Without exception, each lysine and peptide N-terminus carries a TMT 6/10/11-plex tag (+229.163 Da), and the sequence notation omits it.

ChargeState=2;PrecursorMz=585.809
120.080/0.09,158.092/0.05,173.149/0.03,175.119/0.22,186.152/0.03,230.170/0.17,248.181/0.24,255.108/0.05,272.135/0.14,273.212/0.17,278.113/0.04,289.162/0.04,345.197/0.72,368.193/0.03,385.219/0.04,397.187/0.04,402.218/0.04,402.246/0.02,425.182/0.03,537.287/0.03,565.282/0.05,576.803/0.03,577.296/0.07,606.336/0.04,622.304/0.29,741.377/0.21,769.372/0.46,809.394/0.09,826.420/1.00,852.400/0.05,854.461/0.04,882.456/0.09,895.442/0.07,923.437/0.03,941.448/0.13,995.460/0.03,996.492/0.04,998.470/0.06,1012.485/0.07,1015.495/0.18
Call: N[+0.9840]GYGFINR
ID confidence: 75%
Also possible: N[+0.9840]GYGFLNR, 25%
These differ only by I and L, which have the same mass.
Neutral mass: 1169.603 Da
Peak identities, taking the likeliest candidate:
- F immonium, 120.080
- y1-NH3, 158.092
- y1, 175.119
- tag ion, 230.170
- y2-NH3, 272.135
- int. GYG, 278.113
- y2, 289.162
- b1, 345.197
- y3-NH3, 385.219
- b2, 402.218
- y3, 402.246
- int. GYGF, 425.182
- a3, 537.287
- b3, 565.282
- prec-H2O^2, 576.803
- prec-NH3^2, 577.296
- y5, 606.336
- b4, 622.304
- a5, 741.377
- b5, 769.372
- y7-NH3, 809.394
- y7, 826.420
- a6, 854.461
- b6, 882.456
- b7, 996.492

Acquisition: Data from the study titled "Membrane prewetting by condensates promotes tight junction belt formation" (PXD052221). Sample organism: Canis lupus familiaris. For digestion, trypsin was used. The instrument used was Orbitrap Fusion Lumos.